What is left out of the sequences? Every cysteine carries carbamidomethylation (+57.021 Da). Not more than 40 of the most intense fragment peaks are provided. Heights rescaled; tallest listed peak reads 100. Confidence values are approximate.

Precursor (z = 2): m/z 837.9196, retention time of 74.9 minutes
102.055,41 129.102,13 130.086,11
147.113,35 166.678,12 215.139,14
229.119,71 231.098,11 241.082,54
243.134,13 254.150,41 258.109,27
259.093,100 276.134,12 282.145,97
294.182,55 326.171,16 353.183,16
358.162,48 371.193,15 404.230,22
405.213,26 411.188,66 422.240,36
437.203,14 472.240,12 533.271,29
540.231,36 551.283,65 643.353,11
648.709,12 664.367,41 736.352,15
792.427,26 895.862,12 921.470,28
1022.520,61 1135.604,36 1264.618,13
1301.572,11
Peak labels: imm(E) at 102.06, y1-H2O at 129.10, y1-NH3 at 130.09, y1 at 147.11, int(LT) at 215.14, int(VE) at 229.12, int(TE) at 231.10, int(EE-H2O) at 241.08, int(EL) at 243.13, a3 at 254.15, int(EQ) at 258.11, int(EE) at 259.09, int(QF) at 276.13, b3 at 282.15, y2 at 294.18, int(EQL-H2O) at 353.18, int(VEE) at 358.16, int(EQL) at 371.19, y3-H2O at 404.23, y3-NH3 at 405.21, b4 at 411.19, y3 at 422.24, int(LTEQ) at 472.24, y4-H2O at 533.27, b5 at 540.23, y4 at 551.28, y5 at 664.37, b7-H2O at 736.35, y6 at 792.43, y7 at 921.47, y8 at 1022.52, y9 at 1135.60
Proposed peptide: (-17.03)-QAVEELTEQLEQFK, probability 0.99
Molecular formula: C74H115N17O27
Calculated monoisotopic mass: 1673.8148 Da
Error: +5.9 ppm
Share of listed intensity explained: 92%
Protein match: Myosin-11 (MYH11, P35749)
Position in protein: 1203-1216
Measured neutral mass: 1673.825 Da

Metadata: The sample was sourced from Homo sapiens. Conditions of this sample: clinical group: histologically normal; time: adult; material: esophagus; extract: basic reversed-phase peptide fractionation; method: basic reversed-phase fractionation, LTQ Orbitrap Velos; fraction: 04. Acquired with HCD fragmentation.